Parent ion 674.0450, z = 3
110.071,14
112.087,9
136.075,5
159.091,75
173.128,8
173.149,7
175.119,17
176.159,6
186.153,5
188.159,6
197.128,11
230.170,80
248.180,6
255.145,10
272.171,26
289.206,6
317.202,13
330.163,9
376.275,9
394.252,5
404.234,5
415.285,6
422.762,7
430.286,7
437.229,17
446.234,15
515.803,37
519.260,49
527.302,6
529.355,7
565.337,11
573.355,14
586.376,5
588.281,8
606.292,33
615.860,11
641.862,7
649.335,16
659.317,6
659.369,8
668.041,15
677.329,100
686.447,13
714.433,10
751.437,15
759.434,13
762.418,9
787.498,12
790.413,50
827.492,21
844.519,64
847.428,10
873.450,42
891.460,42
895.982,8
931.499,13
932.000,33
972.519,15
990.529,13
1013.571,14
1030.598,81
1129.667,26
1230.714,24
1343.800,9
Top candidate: [+229.1629]-SSDSALTVWGTGK[+229.1629]PR (0.99)
Mods: a TMT 6/10/11-plex tag on the N-terminus and a TMT 6/10/11-plex tag on K13; Monoisotopic mass: 2019.1155 Da; Bonds covered: 13 of 14; Protein: GDP-L-fucose synthase (Gfus, P23591); Position in protein: 200-214
Labelled peaks: y1 at 175.119; y2 at 272.171; y4 at 686.447; y5 at 787.498; y5²⁺ at 394.252; y6 at 844.519; y6²⁺ at 422.762; y7 at 1030.598; y7²⁺ at 515.803; y8 at 1129.667; y8²⁺ at 565.337; y9 at 1230.714; y9²⁺ at 615.860; y10 at 1343.800; y12²⁺ at 751.437; b1 at 317.202; b2 at 404.234; b3 at 519.260; b4 at 606.292; b5 at 677.329; b6 at 790.413; b7 at 891.460; b8 at 990.529; y2-NH3 at 255.145; y6-NH3 at 827.492; y7-NH3 at 1013.571; b4-H2O at 588.281; b5-H2O at 659.317; b7-H2O at 873.450; b8-H2O at 972.519; a1 at 289.206; a5 at 649.335; a6 at 762.418; prec-H2O³⁺ at 668.041; int(GK[+229.1629]) at 415.285; int(GTGK[+229.1629]) at 573.355; imm R-NH3 at 112.087; imm W at 159.091; cleaved tag at 230.170

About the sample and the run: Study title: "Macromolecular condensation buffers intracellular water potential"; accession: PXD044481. This sample is of Mus musculus origin. The digestion used trypsin. Which instrument and fragmentation? Q Exactive and HCD.